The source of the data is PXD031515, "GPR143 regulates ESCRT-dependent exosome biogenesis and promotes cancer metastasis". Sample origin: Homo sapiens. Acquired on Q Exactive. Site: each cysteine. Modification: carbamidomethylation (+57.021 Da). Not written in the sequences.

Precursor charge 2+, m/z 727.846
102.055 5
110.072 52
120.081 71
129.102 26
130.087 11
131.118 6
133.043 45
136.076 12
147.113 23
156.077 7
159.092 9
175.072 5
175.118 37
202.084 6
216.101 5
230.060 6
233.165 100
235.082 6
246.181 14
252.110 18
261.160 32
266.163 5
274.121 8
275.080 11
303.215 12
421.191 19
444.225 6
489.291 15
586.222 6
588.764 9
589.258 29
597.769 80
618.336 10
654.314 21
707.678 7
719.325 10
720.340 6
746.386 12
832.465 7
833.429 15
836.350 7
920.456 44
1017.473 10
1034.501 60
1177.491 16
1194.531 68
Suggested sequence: FLCNSSQEWKR (0.99)
PTMs: only the fixed ones | Formula: C63H95N19O19S | Share of listed intensity explained: 78% | Backbone bonds with an ion: 10 of 10 | Organism: Homo sapiens | Measured neutral mass: 1453.677 Da | Residues whose order the peaks leave open: none
Identified fragments: 102.055 [immonium E]; 120.081 [immonium F]; 133.043 [immonium C(cam)]; 159.092 [immonium W]; 175.072 [int. SS]; 175.118 [y1]; 202.084 [int. NS]; 216.101 [int. SQ]; 233.165 [a2]; 261.160 [b2]; 274.121 [int. LC]; 275.080 [int. CN]; 303.215 [y2]; 421.191 [b3]; 444.225 [int. EWK]; 489.291 [y3]; 588.764 [y9-H2O++]; 589.258 [y9-NH3++]; 597.769 [y9++]; 618.336 [y4]; 654.314 [y10++]; 719.325 [precursor-NH3++]; 746.386 [y5]; 833.429 [y6]; 920.456 [y7]; 1017.473 [y8-NH3]; 1034.501 [y8]; 1177.491 [y9-NH3]; 1194.531 [y9]